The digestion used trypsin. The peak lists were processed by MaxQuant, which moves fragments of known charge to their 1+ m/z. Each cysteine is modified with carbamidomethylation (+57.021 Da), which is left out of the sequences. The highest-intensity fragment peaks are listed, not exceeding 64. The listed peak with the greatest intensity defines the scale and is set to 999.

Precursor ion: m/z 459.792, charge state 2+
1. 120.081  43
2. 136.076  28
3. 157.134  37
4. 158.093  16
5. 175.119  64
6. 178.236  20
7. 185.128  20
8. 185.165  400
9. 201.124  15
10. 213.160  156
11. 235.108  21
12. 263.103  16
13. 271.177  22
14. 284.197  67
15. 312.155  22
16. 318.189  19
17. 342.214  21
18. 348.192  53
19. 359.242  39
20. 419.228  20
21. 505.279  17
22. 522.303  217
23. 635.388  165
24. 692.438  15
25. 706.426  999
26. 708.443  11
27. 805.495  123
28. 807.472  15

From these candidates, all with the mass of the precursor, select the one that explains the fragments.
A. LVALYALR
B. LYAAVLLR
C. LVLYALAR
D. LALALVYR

Pick A, LVALYALR.

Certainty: high
Matched peaks:
Y immonium	136.076
AL-CO internal	157.134
y1-NH3	158.093
y1	175.119
AL internal	185.128
a2	185.165
b2	213.160
YA internal	235.108
y2-NH3	271.177
b3	284.197
y3-NH3	342.214
ALY internal	348.192
y3	359.242
ALYA internal	419.228
y4-NH3	505.279
y4	522.303
y5	635.388
y6	706.426
y7	805.495